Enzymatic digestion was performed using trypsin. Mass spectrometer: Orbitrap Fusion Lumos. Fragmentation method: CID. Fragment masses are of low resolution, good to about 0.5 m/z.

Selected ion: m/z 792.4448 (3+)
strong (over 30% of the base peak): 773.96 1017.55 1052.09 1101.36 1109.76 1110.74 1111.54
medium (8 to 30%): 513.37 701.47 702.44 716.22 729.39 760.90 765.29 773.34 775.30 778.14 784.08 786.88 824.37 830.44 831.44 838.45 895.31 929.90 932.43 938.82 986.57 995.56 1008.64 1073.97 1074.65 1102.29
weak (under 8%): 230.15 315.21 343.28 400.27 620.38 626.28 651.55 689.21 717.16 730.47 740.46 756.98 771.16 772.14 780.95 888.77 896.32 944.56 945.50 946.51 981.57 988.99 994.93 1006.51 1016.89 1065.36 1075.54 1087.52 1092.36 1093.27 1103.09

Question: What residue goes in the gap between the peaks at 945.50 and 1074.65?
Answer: Peak-to-peak difference 129.15; matches glutamate (E), residue mass 129.04.

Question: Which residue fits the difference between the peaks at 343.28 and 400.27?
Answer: Observed difference: 56.99. Matching residue: glycine (G). Residue mass: 57.02.

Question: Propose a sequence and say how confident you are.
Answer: [TMT6plex]-IGISETNK[TMT6plex]EDENSLLVR
Posterior probability: 0.99
Not ruled out: nothing close

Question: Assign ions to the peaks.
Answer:
  701.47 y6
  945.50 y8 +DE
  1074.65 y9 +E
  824.37 y12++ +TNK[TMT6plex]
  888.77 y13++ +E
  932.43 y14++ +S
  343.28 b1 +[TMT6plex]-I
  400.27 b2 +G
  513.37 b3 +I
  729.39 b5 +SE
  944.56 b7 +TN
  651.55 b8++ +K[TMT6plex]
  838.45 b11++ +EDE
  895.31 b12++ +N
  938.82 b13++ +S
  994.93 b14++ +L
  1101.36 b16++ +LV
  315.21 a1
  716.22 b9++ or y10++
  773.34 y11++ or b10++
  830.44 y7 or b6
  929.90 b13-NH3++ or b13-H2O++
  730.47 b5 isotope
  1075.54 y9 isotope